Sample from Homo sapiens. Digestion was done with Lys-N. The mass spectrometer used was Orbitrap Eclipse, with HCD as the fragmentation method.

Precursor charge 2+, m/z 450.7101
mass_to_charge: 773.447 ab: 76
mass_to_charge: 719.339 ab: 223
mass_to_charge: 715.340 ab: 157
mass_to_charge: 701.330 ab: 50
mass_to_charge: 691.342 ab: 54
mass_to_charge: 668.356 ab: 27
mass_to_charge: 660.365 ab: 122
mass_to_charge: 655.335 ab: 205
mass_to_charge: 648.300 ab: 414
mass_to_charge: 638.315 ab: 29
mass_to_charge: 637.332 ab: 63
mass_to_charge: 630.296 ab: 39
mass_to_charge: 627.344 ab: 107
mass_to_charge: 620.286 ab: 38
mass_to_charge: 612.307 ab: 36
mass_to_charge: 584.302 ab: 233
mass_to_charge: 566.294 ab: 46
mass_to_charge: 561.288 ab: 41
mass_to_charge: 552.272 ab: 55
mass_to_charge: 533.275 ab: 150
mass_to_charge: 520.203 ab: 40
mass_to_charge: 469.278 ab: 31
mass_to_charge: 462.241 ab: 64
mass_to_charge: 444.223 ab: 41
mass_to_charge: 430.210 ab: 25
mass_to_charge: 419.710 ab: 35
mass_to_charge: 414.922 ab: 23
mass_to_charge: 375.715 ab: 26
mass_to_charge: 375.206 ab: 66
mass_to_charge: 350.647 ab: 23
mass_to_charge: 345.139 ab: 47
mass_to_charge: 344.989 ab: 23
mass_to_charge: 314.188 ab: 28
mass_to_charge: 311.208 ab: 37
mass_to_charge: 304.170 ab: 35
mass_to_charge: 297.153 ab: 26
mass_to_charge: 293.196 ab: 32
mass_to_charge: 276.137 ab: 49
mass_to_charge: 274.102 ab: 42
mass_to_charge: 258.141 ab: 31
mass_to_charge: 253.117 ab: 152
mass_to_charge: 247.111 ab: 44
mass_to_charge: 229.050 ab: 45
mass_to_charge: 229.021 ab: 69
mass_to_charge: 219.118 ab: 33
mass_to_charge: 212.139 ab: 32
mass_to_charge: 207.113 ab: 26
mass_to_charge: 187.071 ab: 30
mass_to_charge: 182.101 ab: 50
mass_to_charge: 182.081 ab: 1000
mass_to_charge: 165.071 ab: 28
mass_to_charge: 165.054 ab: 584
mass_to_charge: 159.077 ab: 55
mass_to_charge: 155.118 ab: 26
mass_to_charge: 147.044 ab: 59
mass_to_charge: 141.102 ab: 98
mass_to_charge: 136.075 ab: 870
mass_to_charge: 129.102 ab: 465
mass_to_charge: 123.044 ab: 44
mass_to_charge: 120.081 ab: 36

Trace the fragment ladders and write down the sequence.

The neutral mass is 899.406 Da for the 2+ precursor at m/z 450.7101.

b ions in order from the N-terminus, measured from a proton (1.007):
b2 276.137: +275.130 = perhaps F + Q, or K + M(+15.99) (order unknown)
b3 375.206: +99.069 = V
b4 462.241: +87.035 = S
b5 533.275: +71.034 = A
b6 648.300: +115.025 = D
b7 719.339: +71.039 = A
Remaining mass between the last b ion and MH+ - H2O: 163.06 = Y

So far the sequence reads <275.130>VSADAY, with masses in place of the unread parts.

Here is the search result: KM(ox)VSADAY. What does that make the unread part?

Gap 275.130 -> KM(ox) (275.130)
The whole peptide comes to 899.406 Da, against 899.406 measured.

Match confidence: 99%
What each peak is: 136.075 = Y immonium, 159.077 = internal SA, 182.081 = y1, 187.071 = internal AD, 212.139 = b2-CH4SO, 219.118 = internal M(ox)V-CO, 247.111 = internal M(ox)V, 253.117 = y2, 274.102 = internal SAD, 276.137 = b2, 311.208 = b3-CH4SO, 345.139 = internal SADA, 375.206 = b3, 444.223 = b4-H2O, 462.241 = b4, 469.278 = b5-CH4SO, 533.275 = b5, 584.302 = b6-CH4SO, 630.296 = b6-H2O, 648.300 = b6, 655.335 = b7-CH4SO, 691.342 = a7, 701.330 = b7-H2O, 719.339 = b7